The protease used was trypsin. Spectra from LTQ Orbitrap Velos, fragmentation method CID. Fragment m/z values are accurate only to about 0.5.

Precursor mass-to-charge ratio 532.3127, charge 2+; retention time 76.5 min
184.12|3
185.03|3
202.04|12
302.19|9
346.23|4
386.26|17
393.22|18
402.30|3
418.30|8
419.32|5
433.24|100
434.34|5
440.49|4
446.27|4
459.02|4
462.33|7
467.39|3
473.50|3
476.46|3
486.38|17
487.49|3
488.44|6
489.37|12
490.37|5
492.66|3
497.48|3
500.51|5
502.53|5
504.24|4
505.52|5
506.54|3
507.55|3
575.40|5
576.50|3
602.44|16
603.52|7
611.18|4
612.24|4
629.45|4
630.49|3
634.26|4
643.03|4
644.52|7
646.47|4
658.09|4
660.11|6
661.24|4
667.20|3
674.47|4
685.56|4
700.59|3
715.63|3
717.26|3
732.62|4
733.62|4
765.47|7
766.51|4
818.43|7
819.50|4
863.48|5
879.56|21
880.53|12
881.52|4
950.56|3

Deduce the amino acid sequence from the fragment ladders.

Precursor: m/z 532.3127; charge: 2+; neutral mass: 1062.611 Da.

The y-ion series, read from the C-terminus, with a start of 19.018 (water plus a proton):
y? 418.30: +399.28 = a stretch that the mass alone does not identify
y? 489.37: +71.07 = A
y? 602.44: +113.07 = L/I
y? 765.47: +163.03 = Y
y? 879.56: +114.09 = N
y? 950.56: +71.00 = A
The gap from the last y ion to the whole peptide (MH+) is 113.06, which corresponds to L/I

Starting from a proton (1.007), the b series reads from the N-terminus:
b? 462.33: +461.32 = a stretch that the mass alone does not identify
b? 575.40: +113.07 = L/I
b? 646.47: +71.07 = A
Beyond the last b ion, up to the whole peptide (MH+, less water): 399.14 = a stretch that the mass alone does not identify

Together the steps give LANYLA[399.28], with each open stretch written as its mass. Any L could be I.

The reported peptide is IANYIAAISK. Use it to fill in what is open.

399.28: AISK, 399.248 by calculation
Peptide mass: 1062.607 Da (calculated).

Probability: 99%
Ion assignments:
879.56	y8
602.44	y6
880.53	y8 13C
489.37	y5
302.19	y6++
418.30	y4
765.47	y7
603.52	y6 13C
462.33	b4
575.40	b5
490.37	y5 13C
646.47	b6
766.51	y7 13C
629.45	b6-NH3
950.56	y9